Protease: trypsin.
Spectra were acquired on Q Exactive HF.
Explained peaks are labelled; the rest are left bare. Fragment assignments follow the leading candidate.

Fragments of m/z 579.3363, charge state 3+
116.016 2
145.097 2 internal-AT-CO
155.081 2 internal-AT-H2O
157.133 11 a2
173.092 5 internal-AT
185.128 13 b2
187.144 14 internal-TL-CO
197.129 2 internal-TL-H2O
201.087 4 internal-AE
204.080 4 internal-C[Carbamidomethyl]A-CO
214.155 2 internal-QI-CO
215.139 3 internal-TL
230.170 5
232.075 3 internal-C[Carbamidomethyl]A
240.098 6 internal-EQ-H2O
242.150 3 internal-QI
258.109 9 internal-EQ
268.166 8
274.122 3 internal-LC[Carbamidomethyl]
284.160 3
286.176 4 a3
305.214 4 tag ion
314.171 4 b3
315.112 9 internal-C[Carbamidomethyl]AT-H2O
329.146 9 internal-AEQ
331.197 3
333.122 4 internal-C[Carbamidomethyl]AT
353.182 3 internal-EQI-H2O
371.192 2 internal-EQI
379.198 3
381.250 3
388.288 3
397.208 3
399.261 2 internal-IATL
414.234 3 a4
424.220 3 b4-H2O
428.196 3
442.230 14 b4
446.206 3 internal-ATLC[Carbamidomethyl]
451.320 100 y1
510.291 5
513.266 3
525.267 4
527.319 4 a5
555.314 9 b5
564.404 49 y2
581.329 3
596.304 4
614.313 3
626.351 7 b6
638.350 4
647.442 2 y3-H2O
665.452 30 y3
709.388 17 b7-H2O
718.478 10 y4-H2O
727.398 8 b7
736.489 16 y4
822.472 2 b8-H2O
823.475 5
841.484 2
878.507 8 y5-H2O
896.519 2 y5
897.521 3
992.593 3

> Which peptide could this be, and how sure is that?
LAEQIATLC[Carbamidomethyl]ATLK[TMTpro] (confidence 99%)

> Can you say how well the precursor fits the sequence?
From the calculated m/z, 579.3364, an error of -0.2 ppm follows.

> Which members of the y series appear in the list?
y1, y2, y3, y4 and y5.